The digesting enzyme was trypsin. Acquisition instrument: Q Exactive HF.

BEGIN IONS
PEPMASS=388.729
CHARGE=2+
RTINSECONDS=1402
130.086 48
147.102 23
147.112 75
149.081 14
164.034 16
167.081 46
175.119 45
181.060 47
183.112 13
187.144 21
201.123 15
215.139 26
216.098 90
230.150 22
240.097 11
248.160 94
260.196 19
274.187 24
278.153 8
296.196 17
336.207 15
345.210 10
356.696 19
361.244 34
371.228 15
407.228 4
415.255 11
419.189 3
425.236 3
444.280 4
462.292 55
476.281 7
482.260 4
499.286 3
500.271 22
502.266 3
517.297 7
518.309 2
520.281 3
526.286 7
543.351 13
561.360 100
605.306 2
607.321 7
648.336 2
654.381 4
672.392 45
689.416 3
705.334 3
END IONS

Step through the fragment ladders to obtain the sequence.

The precursor is at m/z 388.729, its charge is 2+, and its neutral mass is 775.443 Da.

y-ion ladder, read starting at the C-terminus, from H2O plus a proton (19.018):
y1 147.112: +128.094 = K
y2 248.160: +101.048 = T
y3 361.244: +113.084 = L/I
y4 462.292: +101.048 = T
y5 561.360: +99.068 = V
y6 689.416: +128.056 = Q
Subtract the last y ion from the whole peptide (MH+): 87.03 = S

Match = SQVTLTK, mass (calc.) = 775.444 Da. The steps do not tell L from I, so the letters chosen there are not shown by the ladders.

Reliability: firm
Peak assignments:
130.086	y(1)-NH3
147.112	y(1)
183.112	int(VT-H2O)
187.144	int(TL-CO)
201.123	int(VT)
215.139	int(TL)
216.098	b(2)
230.150	y(2)-H2O
248.160	y(2)
336.207	y(6)-H2O++
345.210	y(6)++
361.244	y(3)
415.255	int(VTLT)
444.280	y(4)-H2O
462.292	y(4)
543.351	y(5)-H2O
561.360	y(5)
672.392	y(6)-NH3
689.416	y(6)